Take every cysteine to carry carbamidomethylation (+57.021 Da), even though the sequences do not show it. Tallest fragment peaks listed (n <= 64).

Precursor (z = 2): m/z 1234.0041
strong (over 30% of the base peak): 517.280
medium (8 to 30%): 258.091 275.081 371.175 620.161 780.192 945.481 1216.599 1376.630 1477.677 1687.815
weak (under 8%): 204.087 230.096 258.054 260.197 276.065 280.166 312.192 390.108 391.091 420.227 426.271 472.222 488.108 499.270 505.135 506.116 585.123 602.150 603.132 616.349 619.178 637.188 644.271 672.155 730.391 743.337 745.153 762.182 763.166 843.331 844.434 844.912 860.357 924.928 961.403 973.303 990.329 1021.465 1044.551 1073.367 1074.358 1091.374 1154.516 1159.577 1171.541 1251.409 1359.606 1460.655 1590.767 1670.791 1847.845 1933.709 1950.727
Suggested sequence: NCDDDCPLTCGDVTNNVPCIK (99%)
Calculated monoisotopic mass: 2465.9920 Da
Share of listed intensity explained: 89%
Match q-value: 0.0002
Protein: Uncharacterized protein (PLOB_00033580, A0ABN8NZN7)
Organism: Porites lobata
Residues whose order the peaks leave open: N1-C2, I20-K21
Assigned peaks:
230.096 internal CP-CO
258.054 b2-NH3+
258.091 internal CP
260.197 y2+
275.081 b2+
276.065 internal CD
312.192 internal PLT
371.175 internal CPL
390.108 b3+
391.091 internal CDD
420.227 y3+
472.222 internal CPLT
488.108 b4-NH3+
499.270 y4-H2O+
505.135 b4+
506.116 internal CDDD
517.280 y4+
602.150 b5-H2O+
603.132 b5-NH3+
616.349 y5+
620.161 b5+
644.271 internal PLTCGD
730.391 y6+
762.182 b6-H2O+
763.166 b6-NH3+
780.192 b6+
844.434 y7+
945.481 y8+
973.303 b8-NH3+
990.329 b8+
1044.551 y9+
1073.367 b9-H2O+
1074.358 b9-NH3+
1091.374 b9+
1159.577 y10+
1216.599 y11+
1251.409 b10+
1359.606 y12-NH3+
1376.630 y12+
1460.655 y13-NH3+
1477.677 y13+
1590.767 y14+
1670.791 y15-NH3+
1687.815 y15+
1847.845 y16+
1933.709 b17-NH3+
1950.727 b17+

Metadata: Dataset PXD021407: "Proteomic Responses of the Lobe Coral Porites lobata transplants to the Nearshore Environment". Sample: Porites lobata. The sample: material: coral fragment; extract: host S9 post-mitochondrial protein fraction, tryptic digest. Protease: trypsin. MS/MS on Q Exactive, fragmentation by HCD.